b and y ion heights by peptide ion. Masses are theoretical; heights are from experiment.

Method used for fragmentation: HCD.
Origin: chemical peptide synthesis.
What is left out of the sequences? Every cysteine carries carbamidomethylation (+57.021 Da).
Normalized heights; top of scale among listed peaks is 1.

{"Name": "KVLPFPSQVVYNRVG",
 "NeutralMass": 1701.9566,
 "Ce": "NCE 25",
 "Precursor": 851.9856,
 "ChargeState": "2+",
 "ms2": [[738.404, 1.000, "y13++"], [1362.716, 0.923, "y12"], [341.255, 0.769, "b3"], [681.862, 0.615, "y12++"], [1118.595, 0.615, "y10"], [559.801, 0.231, "y10++"], [585.376, 0.231, "b5"], [608.315, 0.077, "y5"], [633.336, 0.077, "y11++"], [707.383, 0.077, "y6"], [764.935, 0.077, "b13++"], [814.470, 0.077, "b14++"]]}

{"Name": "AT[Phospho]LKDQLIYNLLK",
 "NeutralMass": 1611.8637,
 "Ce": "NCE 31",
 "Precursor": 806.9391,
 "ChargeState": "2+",
 "ms2": [[1119.641, 1.000, "y9"], [650.387, 0.430, "y5"], [260.197, 0.410, "y2"], [763.471, 0.330, "y6"], [876.555, 0.320, "y7"], [624.372, 0.310, "y10++"], [1004.614, 0.260, "y8"], [1247.736, 0.260, "y10"], [147.113, 0.240, "y1"], [680.914, 0.220, "y11++"], [487.324, 0.160, "y4"], [373.281, 0.130, "y3"]]}

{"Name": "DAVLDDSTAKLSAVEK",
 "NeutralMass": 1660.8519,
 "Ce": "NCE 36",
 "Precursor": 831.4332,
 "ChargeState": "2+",
 "ms2": [[187.071, 1.000, "b2"], [286.140, 0.860, "b3"], [646.377, 0.270, "y6"], [1263.643, 0.270, "y12"], [533.293, 0.250, "y5"], [276.155, 0.220, "y2"], [147.113, 0.190, "y1"], [774.472, 0.190, "y7"], [845.509, 0.150, "y8"], [1148.616, 0.150, "y11"], [1376.727, 0.150, "y13"], [1033.589, 0.140, "y10"], [688.867, 0.130, "y13++"], [946.557, 0.110, "y9"], [632.325, 0.100, "y12++"], [375.224, 0.090, "y3"], [446.261, 0.090, "y4"], [399.224, 0.070, "b4"], [574.812, 0.070, "y11++"], [738.401, 0.050, "y14++"], [517.298, 0.040, "y10++"], [1129.573, 0.030, "b11"], [629.278, 0.010, "b6"], [1287.643, 0.010, "b13"]]}

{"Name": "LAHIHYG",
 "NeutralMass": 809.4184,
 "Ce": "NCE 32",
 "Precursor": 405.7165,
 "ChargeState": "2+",
 "ms2": [[376.162, 1.000, "y3"], [322.187, 0.870, "b3"], [313.656, 0.770, "y5++"], [239.103, 0.570, "y2"], [349.174, 0.390, "y6++"], [489.246, 0.230, "y4"], [435.271, 0.220, "b4"], [626.305, 0.200, "y5"], [572.330, 0.170, "b5"], [697.342, 0.160, "y6"], [185.128, 0.120, "b2"], [286.669, 0.090, "b5++"]]}